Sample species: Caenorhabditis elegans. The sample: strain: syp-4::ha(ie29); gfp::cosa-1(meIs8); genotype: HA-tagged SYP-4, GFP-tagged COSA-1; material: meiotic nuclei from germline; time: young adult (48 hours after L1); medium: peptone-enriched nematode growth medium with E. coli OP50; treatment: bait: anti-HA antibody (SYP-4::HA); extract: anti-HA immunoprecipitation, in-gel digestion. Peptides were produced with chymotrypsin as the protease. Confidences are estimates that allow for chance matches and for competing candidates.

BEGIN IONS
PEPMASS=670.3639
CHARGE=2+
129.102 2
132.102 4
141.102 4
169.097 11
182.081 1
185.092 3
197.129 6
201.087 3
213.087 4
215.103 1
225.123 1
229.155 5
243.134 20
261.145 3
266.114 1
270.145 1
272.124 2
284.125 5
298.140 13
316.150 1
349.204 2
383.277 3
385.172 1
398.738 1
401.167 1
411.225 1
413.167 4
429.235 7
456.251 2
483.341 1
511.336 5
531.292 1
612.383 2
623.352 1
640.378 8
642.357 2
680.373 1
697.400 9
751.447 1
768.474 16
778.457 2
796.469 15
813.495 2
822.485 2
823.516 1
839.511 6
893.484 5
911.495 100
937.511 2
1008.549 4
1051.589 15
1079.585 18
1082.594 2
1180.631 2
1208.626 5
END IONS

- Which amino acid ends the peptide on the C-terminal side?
  Leucine or isoleucine [L/I].

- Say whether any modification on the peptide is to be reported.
  Negative.

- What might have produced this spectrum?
  RLLQEGVDPAEL - 99%

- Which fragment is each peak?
  132.10 -> y(1), 141.10 -> int(PA-CO), 169.10 -> int(PA), 185.09 -> int(DP-CO), 201.09 -> int(AE), 213.09 -> int(DP), 215.10 -> int(VD), 243.13 -> y(2)-H2O, 261.15 -> y(2), 272.12 -> int(GVD), 284.13 -> int(DPA), 298.14 -> int(PAE), 349.20 -> b(6) 2+, 383.28 -> b(3), 398.74 -> b(7) 2+, 401.17 -> int(EGVD), 411.23 -> y(4)-H2O, 413.17 -> int(DPAE), 429.24 -> y(4), 456.25 -> b(8) 2+, 483.34 -> a(4), 511.34 -> b(4), 531.29 -> b(10)-H2O 2+, 612.38 -> a(5), 623.35 -> b(5)-NH3, 640.38 -> b(5), 680.37 -> b(6)-NH3, 697.40 -> b(6), 768.47 -> a(7), 778.46 -> b(7)-H2O, 796.47 -> b(7), 893.48 -> b(8)-H2O, 911.50 -> b(8), 1008.55 -> b(9), 1051.59 -> a(10), 1079.59 -> b(10), 1180.63 -> a(11), 1208.63 -> b(11)

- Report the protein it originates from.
  Trifunctional enzyme subunit alpha, mitochondrial (ech-1.2, Q9GYT0), residues 577 to 588.

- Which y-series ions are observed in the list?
  y1, y2 and y4.